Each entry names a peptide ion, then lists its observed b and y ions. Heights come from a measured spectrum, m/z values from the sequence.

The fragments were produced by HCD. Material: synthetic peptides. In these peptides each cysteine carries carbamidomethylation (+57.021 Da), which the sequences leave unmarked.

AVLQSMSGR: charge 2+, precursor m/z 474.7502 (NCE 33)
171.1128, 476 "b2"
175.1190, 201 "y1"
232.1404, 73 "y2"
284.1969, 72 "b3"
319.1725, 154 "y3"
450.2129, 159 "y4"
537.2449, 999 "y5"
665.3035, 703 "y6"
778.3876, 800 "y7"

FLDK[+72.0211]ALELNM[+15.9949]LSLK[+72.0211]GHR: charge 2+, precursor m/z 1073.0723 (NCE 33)
175.1190, 999 "y1"
261.1598, 601 "b2"
369.1993, 518 "y3"
376.1867, 267 "b3"
576.3028, 337 "b4"
647.3399, 302 "b5"
760.4240, 298 "b6"
769.4315, 884 "y6"
882.5156, 834 "y7"
1143.5939, 357 "y9"
1256.6780, 527 "y10"
1385.7206, 580 "y11"

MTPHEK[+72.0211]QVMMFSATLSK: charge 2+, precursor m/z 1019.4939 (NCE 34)
147.1128, 187 "y1"
234.1448, 397 "y2"
347.2289, 147 "y3"
448.2766, 186 "y4"
512.2501, 115 "b8++"
519.3137, 77 "y5"
606.3457, 133 "y6"
753.4141, 98 "y7"
796.3658, 166 "b6"
903.4499, 207 "y15++"
924.4244, 178 "b7"
1015.4951, 111 "y9"
1023.4928, 352 "b8"
1114.5635, 75 "y10"
1154.5333, 117 "b9"
1242.6221, 142 "y11"
1285.5737, 138 "b10"
1432.6422, 999 "b11"

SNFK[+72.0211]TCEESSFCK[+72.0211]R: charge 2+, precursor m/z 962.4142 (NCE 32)
175.1190, 999 "y1"
202.0822, 941 "b2"
349.1506, 250 "b3"
375.2350, 207 "y2"
534.7188, 29 "b8++"
535.2657, 61 "y3"
549.2667, 200 "b4"
650.3144, 95 "b5"
1389.5627, 46 "b11"
1836.7891, 18 "y13"

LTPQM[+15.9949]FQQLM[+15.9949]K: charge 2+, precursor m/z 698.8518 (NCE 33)
147.1128, 253 "y1"
215.1390, 187 "b2"
294.1482, 191 "y2"
407.2323, 152 "y3"
535.2908, 97 "y4"
543.2595, 43 "y8++"
591.7859, 999 "y9++"
663.3494, 77 "y5"
810.4178, 166 "y6"
957.4532, 210 "y7"
990.4713, 30 "b8"
1085.5118, 57 "y8"
1182.5646, 146 "y9"

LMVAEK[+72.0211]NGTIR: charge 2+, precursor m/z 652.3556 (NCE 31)
175.1190, 401 "y1"
245.1318, 999 "b2"
288.2030, 75 "y2"
344.2002, 205 "b3"
380.7192, 35 "y6++"
389.2507, 57 "y3"
415.2374, 34 "b4"
445.2405, 28 "y7++"
446.2722, 179 "y4"
458.2339, 10 "b8++"
480.7591, 103 "y8++"
530.2933, 93 "y9++"
544.2800, 73 "b5"
560.3151, 246 "y5"
565.2997, 47 "b10++"
595.8135, 61 "y10++"
744.3961, 19 "b6"
760.4312, 373 "y6"
889.4738, 559 "y7"
915.4604, 18 "b8"
960.5109, 905 "y8"
1059.5793, 651 "y9"
1190.6198, 60 "y10"

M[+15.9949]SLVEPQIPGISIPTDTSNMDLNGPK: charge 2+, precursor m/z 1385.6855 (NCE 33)
235.0747, 277 "b2"
348.1588, 486 "b3"
528.3140, 324 "y5"
928.9565, 245 "y18++"
1389.6315, 999 "y13"
1589.7476, 363 "y15"
1856.9059, 806 "y18"

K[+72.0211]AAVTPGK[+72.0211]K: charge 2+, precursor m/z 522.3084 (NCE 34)
147.1128, 44 "y1"
251.1552, 3 "y4++"
272.1605, 326 "b2"
301.6790, 4 "y5++"
343.1976, 579 "b3"
347.2289, 90 "y2"
404.2504, 84 "y3"
422.2504, 1 "y8++"
442.2660, 47 "b4"
501.3031, 999 "y4"
543.3137, 35 "b5"
602.3508, 391 "y5"
640.3665, 1 "b6"
697.3879, 17 "b7"
701.4192, 181 "y6"
772.4564, 684 "y7"
843.4935, 329 "y8"
897.5040, 3 "b8"

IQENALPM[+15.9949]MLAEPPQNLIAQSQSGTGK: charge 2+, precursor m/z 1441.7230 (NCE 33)
449.2354, 164 "y5"
556.2725, 141 "b5"
664.3260, 196 "y7"
792.3846, 234 "y8"
863.4218, 333 "y9"
1525.7969, 999 "y15"

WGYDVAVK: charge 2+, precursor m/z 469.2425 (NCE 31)
147.1128, 973 "y1"
244.1080, 203 "b2"
246.1812, 299 "y2"
317.2183, 281 "y3"
416.2867, 318 "y4"
522.1983, 16 "b4"
531.3137, 418 "y5"
692.3038, 3 "b6"
694.3770, 271 "y6"
751.3985, 999 "y7"

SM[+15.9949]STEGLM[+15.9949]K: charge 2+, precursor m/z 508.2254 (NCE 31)
147.1128, 364 "y1"
235.0747, 816 "b2"
294.1482, 354 "y2"
322.1067, 103 "b3"
347.6756, 12 "y6++"
391.1917, 18 "y7++"
407.2323, 56 "y3"
423.1544, 8 "b4"
464.2537, 347 "y4"
464.7094, 76 "y8++"
552.1970, 9 "b5"
593.2963, 210 "y5"
609.2184, 5 "b6"
694.3440, 268 "y6"
722.3026, 9 "b7"
781.3760, 999 "y7"
928.4114, 5 "y8"

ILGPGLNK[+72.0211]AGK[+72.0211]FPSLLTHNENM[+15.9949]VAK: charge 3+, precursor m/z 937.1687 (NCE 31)
147.1128, 120 "y1"
159.1128, 6 "y3++"
218.1499, 107 "y2"
227.1754, 105 "b2"
284.1969, 93 "b3"
317.2183, 30 "y3"
354.1733, 15 "y6++"
411.1947, 11 "y7++"
438.2711, 88 "b5"
497.2900, 19 "b10++"
551.3552, 19 "b6"
578.2966, 11 "y5"
586.7900, 95 "y10++"
643.3321, 43 "y11++"
707.3392, 63 "y6"
735.3745, 169 "y13++"
808.9087, 51 "y14++"
821.3822, 54 "y7"
865.5142, 45 "b8"
908.9667, 24 "y15++"
937.4775, 999 "y16++"
958.4411, 75 "y8"
972.9960, 137 "y17++"
995.0620, 58 "b18++"
1059.4888, 73 "y9"
1073.0541, 9 "y18++"
1116.6047, 20 "b20++"
1130.0756, 54 "y19++"
1172.5729, 75 "y10"
1173.6262, 18 "b21++"
1193.6888, 8 "b11"
1263.6547, 16 "y22++"
1292.1654, 23 "y23++"
1340.7572, 3 "b12"
1348.7074, 39 "y24++"
1372.6890, 25 "y12"
1469.7417, 102 "y13"
1524.8420, 3 "b14"
1616.8101, 7 "y14"

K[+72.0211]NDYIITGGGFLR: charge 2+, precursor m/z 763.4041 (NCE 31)
175.1190, 152 "y1"
288.2030, 37 "y2"
315.1663, 417 "b2"
430.1932, 671 "b3"
435.2714, 14 "y3"
492.2929, 26 "y4"
549.3143, 175 "y5"
593.2566, 192 "b4"
606.3246, 352 "y11++"
606.3358, 352 "y6"
663.3461, 24 "y12++"
706.3406, 63 "b5"
707.3835, 743 "y7"
819.4247, 23 "b6"
820.4676, 999 "y8"
920.4724, 1 "b7"
933.5516, 481 "y9"
1091.5367, 2 "b10"
1096.6150, 232 "y10"
1211.6418, 277 "y11"
1238.6052, 1 "b11"
1325.6848, 137 "y12"

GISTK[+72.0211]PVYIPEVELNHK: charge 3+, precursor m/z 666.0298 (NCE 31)
147.1128, 61 "y1"
171.1128, 328 "b2"
258.1448, 118 "b3"
284.1717, 131 "y2"
359.1925, 11 "b4"
370.2085, 26 "y6++"
378.2185, 37 "b7++"
398.2146, 147 "y3"
483.2562, 496 "y8++"
511.2987, 79 "y4"
539.7982, 25 "y9++"
559.3086, 77 "b5"
629.3399, 17 "b11++"
640.3413, 125 "y5"
719.3904, 81 "y12++"
739.4097, 184 "y6"
755.4298, 49 "b7"
868.4523, 73 "y7"
918.4931, 83 "b8"
965.5051, 999 "y8"
1031.5771, 10 "b9"
1078.5891, 100 "y9"
1241.6525, 144 "y10"
1340.7208, 14 "y11"
1437.7737, 111 "y12"